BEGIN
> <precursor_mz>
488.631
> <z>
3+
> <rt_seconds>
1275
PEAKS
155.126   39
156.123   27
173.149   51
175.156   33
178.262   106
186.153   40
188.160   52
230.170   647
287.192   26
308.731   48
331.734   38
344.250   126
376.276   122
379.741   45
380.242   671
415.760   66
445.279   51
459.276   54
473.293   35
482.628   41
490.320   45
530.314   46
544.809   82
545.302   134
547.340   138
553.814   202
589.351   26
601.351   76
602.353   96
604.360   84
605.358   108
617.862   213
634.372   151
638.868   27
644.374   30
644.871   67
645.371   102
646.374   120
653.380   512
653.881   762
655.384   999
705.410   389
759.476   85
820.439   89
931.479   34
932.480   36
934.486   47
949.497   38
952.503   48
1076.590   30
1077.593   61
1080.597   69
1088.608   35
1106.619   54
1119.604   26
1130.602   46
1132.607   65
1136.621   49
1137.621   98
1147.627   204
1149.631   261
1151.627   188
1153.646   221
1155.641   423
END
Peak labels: 230.17 = tag ion; 287.19 = b1; 376.28 = y1; 380.24 = b3++; 415.76 = b4++; 459.28 = b5++; 473.29 = y2-NH3; 482.63 = precursor-H2O+++; 490.32 = y2; 530.31 = y3-NH3; 544.81 = b7++; 547.34 = y3; 589.35 = y7++; 634.37 = y4; 705.41 = y5; 759.48 = b3; 820.44 = y6; 1088.61 = b7
Best match: [TMT6plex]-GK[TMT6plex]DASGNK[TMT6plex] 99%
PTMs: a TMT 6/10/11-plex tag on the N-terminus, a TMT 6/10/11-plex tag on K2 and a TMT 6/10/11-plex tag on K8 | Formula: C54[13C]12H113N14[15N]3O19 | Matched intensity: 31% | Bond coverage: 7 of 7 | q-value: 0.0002 | Residues whose order the peaks leave open: none

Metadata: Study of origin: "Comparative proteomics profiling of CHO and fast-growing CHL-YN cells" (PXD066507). This one is from Cricetulus griseus. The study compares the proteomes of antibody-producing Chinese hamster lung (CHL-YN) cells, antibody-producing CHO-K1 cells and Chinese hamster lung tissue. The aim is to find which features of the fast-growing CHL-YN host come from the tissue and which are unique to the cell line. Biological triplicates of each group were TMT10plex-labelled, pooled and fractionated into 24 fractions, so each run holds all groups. Sample details: tmt channels: CHO-K1-IgG cells, CHL-YN-IgG cells, lung tissue (triplicates); fraction: 12. enzyme=trypsin. MS/MS on Orbitrap Fusion Lumos, fragmentation by HCD.